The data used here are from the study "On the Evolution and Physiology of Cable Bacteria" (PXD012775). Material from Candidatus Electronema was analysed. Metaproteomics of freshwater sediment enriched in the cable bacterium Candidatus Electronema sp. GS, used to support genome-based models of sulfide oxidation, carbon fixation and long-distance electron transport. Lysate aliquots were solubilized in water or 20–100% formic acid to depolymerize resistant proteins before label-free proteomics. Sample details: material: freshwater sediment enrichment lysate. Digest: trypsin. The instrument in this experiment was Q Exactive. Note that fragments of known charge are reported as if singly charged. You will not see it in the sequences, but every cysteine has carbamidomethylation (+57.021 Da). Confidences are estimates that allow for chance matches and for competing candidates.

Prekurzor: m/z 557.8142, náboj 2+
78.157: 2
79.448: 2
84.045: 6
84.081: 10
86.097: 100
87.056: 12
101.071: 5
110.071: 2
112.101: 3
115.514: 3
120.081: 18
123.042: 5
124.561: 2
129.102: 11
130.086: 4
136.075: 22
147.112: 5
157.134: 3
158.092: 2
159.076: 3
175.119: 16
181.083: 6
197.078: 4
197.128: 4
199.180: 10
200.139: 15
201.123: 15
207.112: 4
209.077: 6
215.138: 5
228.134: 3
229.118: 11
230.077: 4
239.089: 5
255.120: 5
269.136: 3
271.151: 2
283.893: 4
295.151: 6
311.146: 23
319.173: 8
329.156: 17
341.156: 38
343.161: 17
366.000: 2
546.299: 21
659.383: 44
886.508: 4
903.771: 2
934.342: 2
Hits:
1) IDNIINISGR (99%)
Molecular formula: C47H83N15O16
Mass error: -0.3 ppm
Share of listed intensity explained: 52%
Cleavages seen: 6 of 9
Peak identities:
86.10: imm. L/I
87.06: imm. N
158.09: y1-NH3
175.12: y1
200.14: int. NI-CO
201.12: a2
228.13: int. NI
229.12: b2
230.08: int. DN
319.17: y3
343.16: b3
546.30: y5
659.38: y6
886.51: y8